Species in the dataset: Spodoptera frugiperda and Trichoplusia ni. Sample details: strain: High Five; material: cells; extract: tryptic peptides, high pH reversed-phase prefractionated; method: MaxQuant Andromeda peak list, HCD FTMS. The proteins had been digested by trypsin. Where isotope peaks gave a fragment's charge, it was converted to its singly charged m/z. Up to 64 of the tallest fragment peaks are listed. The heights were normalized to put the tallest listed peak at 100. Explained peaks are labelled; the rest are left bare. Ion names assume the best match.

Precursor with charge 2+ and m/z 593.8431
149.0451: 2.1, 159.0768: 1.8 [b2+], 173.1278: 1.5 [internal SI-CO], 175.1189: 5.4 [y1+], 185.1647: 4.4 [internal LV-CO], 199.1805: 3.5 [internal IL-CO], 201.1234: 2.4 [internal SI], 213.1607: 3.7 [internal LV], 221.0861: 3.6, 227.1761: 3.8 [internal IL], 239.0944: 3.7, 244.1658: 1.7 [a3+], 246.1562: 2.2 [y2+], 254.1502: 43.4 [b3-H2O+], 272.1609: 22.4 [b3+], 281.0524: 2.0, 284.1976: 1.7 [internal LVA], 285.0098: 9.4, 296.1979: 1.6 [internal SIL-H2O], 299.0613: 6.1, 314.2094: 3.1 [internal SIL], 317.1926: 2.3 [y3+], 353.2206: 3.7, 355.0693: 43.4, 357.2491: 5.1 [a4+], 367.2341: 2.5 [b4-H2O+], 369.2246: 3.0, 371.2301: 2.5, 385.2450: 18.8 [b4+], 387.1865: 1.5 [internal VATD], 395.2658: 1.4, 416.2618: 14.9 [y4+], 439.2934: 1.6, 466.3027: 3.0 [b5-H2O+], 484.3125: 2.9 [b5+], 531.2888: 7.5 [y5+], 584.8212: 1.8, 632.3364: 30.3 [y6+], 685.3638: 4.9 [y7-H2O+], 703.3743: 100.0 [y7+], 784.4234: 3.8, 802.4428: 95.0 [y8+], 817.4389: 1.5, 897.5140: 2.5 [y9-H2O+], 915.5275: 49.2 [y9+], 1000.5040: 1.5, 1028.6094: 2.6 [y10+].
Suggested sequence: ASILVATDVAAR 0.99
Elemental formula: C51H91N15O17
Monoisotopic mass: 1185.6717 Da
Mass error: -0.1 ppm
Share of listed intensity explained: 83%
Observed mass: 1185.672 Da
Residues the ladder does not order: A1-S2